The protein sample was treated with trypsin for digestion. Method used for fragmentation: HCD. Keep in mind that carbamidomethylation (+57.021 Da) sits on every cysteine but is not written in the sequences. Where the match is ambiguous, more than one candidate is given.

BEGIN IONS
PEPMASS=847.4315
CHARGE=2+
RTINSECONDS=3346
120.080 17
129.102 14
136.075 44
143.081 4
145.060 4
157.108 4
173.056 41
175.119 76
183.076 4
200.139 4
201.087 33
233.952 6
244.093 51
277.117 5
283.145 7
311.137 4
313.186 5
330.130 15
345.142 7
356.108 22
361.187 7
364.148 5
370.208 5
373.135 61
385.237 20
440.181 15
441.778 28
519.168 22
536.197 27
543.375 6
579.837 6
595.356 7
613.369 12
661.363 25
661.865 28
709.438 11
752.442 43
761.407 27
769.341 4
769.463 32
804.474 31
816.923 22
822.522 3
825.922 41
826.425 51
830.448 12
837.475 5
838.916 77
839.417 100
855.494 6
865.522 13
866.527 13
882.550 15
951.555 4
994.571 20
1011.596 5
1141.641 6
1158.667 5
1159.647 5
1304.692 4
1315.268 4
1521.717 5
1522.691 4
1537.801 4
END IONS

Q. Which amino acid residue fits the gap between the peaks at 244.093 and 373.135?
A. For a gap of 129.042, the match is glutamate (E), with residue mass 129.043.

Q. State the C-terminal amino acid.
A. Arginine, i.e. R.

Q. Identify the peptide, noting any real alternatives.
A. (+43.01)-EAEYFELPELVRR
Probability: 99%
Other possibilities: nothing close

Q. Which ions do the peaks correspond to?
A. 120.080 -> imm(F) | 136.075 -> imm(Y) | 145.060 -> a1 | 157.108 -> y1-18 | 173.056 -> b1 | 175.119 -> y1 | 183.076 -> AE-18 internal | 201.087 -> AE internal | 244.093 -> b2 | 277.117 -> FE internal | 283.145 -> YF-28 internal | 311.137 -> YF internal | 345.142 -> a3 | 364.148 -> AEY internal | 373.135 -> b3 | 385.237 -> y6^2+ | 440.181 -> EYF internal | 441.778 -> y7^2+ | 536.197 -> b4 | 543.375 -> y4 | 579.837 -> y9^2+ | 595.356 -> PELVR internal | 661.363 -> y10^2+ | 661.865 -> y10^2+ M+1 | 752.442 -> y6-17 | 761.407 -> y12^2+ | 769.463 -> y6 | 838.916 -> prec-17^2+ | 839.417 -> prec-17^2+ M+1 | 865.522 -> y7-17 | 866.527 -> y7-17 M+1 | 882.550 -> y7 | 994.571 -> y8-17 | 1011.596 -> y8 | 1141.641 -> y9-17 | 1158.667 -> y9 | 1304.692 -> y10-17

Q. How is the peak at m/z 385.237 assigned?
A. The signal at m/z 385.237 corresponds to y6^2+, namely the last 6 residues (PELVRR), charge 2+.

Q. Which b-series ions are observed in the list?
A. b1, b2, b3 and b4.

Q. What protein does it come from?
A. BTB/POZ domain-containing protein KCTD12 (KCTD12, Q96CX2), residues 116 to 128.

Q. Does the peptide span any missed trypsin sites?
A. Count: 1. Location: after R12.